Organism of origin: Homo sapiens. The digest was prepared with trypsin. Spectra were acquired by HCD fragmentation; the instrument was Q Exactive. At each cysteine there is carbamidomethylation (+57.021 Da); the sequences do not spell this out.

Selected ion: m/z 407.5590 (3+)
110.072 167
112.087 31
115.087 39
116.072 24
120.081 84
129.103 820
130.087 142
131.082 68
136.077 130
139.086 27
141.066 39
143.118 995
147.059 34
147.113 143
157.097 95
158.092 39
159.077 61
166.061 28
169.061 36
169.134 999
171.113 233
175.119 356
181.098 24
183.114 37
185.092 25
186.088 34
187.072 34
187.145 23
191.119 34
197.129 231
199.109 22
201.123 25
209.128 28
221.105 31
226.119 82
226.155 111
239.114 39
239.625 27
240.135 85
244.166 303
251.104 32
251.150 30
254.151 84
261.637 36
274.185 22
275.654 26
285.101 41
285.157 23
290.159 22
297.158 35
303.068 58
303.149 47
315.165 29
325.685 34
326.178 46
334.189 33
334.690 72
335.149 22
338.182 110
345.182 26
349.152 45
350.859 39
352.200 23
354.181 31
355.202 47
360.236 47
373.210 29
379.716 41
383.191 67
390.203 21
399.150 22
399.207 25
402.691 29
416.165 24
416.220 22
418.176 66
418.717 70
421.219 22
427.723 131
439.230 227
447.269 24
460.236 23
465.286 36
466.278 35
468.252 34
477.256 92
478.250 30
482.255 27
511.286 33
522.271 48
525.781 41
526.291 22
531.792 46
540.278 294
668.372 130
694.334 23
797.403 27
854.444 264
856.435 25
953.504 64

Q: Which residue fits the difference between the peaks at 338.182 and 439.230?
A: Peak-to-peak difference 101.048; matches threonine (T), residue mass 101.048.

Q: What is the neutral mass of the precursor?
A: Multiplying (m/z − 1.00728) by 3 gives a neutral mass of 1219.655 Da.

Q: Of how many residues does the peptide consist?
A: A total of 11 residues.

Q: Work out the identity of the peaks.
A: y1 +R (175.119), y2 +Y (338.182), y3 +T (439.230), y4 +T (540.278), y5 +K (668.372), y5^2 (334.690), y6^2 +E (399.207), y7 +G (854.444), y7^2 (427.723), y8 +V (953.504), y8^2 (477.256), y9^2 +P (525.781), y9^3 (350.859), b2 +AV (171.113), y1-17 (158.092), y3-18 (421.219), y4-18 (522.271), y4-18^2 (261.637), y5-18^2 (325.685), y5-17^2 (326.178), y6-18^2 (390.203), y7-18^2 (418.717), y8-18^2 (468.252), a2 (143.118), internal PVG (254.151), internal GEK-18 (297.158), internal GEK (315.165), internal PVGE (383.191), internal PVGEK (511.286), imm R-17 (112.087), imm Y (136.077)

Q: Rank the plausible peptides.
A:
1) AVPVGEKTTYR	99%